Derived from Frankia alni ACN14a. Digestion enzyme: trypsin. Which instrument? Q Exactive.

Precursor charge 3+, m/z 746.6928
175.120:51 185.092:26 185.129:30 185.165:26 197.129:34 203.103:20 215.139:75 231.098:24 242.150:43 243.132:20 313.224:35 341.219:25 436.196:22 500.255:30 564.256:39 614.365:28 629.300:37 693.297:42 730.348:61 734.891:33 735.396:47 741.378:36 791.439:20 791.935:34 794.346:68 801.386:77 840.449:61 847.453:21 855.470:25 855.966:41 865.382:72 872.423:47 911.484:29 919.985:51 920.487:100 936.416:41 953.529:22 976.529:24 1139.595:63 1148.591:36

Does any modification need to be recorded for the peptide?
Yes, record oxidation on M20.

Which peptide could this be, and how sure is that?
LAGVVEGDVLADYAATEQNM(ox)R
ID confidence: high

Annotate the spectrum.
| m/z | ion |
|---|---|
| 801.386 | y7-CH4SO |
| 865.382 | y7 |
| 794.346 | y6 |
| 1139.595 | b12 |
| 840.449 | b9 |
| 730.348 | y6-CH4SO |
| 175.120 | y1 |
| 872.423 | y8-CH4SO |
| 242.150 | b3 |
| 693.297 | y5 |
| 936.416 | y8 |
| 564.256 | y4 |
| 629.300 | y5-CH4SO |
| 741.378 | b8 |
| 313.224 | a4 |
| 185.129 | b2 |
| 500.255 | y4-CH4SO |
| 341.219 | b4 |
| 436.196 | y3 |
| 953.529 | b10 |

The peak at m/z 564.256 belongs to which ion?
What appears at m/z 564.256 is y4, namely the last 4 residues (QNMR), charge 1+.

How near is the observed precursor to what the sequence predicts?
m/z (calc) = 746.6951; error = -3.1 ppm.

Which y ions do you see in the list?
y1, y3, y4, y5, y6, y7 and y8.